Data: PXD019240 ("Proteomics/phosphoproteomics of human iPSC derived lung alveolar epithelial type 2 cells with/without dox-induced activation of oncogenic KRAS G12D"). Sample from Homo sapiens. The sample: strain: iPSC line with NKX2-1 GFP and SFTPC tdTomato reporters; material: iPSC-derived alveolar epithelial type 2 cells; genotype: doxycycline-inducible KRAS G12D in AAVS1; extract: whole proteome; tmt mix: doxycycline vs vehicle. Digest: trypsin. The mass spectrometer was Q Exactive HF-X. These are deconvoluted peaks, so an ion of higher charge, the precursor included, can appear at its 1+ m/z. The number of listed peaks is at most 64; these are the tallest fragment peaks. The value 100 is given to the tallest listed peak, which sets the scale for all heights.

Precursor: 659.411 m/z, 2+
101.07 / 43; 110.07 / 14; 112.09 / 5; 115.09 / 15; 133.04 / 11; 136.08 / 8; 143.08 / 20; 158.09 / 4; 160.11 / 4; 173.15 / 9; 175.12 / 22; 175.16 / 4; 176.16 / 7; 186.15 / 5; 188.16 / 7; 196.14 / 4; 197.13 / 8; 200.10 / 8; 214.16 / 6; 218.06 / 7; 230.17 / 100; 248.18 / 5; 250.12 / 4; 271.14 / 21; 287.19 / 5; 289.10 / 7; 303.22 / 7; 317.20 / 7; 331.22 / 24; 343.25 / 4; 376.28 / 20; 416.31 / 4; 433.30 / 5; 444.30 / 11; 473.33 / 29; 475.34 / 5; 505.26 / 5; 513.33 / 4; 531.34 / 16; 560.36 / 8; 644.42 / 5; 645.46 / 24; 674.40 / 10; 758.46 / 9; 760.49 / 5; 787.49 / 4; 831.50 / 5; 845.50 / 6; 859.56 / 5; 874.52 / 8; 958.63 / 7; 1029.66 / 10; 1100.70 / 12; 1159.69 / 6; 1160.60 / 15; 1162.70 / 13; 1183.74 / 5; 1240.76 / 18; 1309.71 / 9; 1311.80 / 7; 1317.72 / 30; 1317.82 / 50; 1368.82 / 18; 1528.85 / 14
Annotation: 230.17: cleaved tag; 303.22: a1; 331.22: b1; 376.28: y1; 416.31: a2; 444.30: b2; 473.33: y2; 513.33: b3-H2O; 531.34: b3; 560.36: y3; 644.42: b4; 674.40: y4; 758.46: b5; 787.49: y5; 845.50: b6; 874.52: y6; 1317.82: precursor
Matches: {"(tmt)-TISINSPK(tmt)": "very high"}
Mods: a TMT 6/10/11-plex tag on the N-terminus and a TMT 6/10/11-plex tag on K8
Elemental formula: C53[13C]8H106N12[15N]2O17
Intensity explained: 40%
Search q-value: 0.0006
Organism: Homo sapiens
Precursor neutral mass: 1316.807 Da
Order not shown by the fragments: none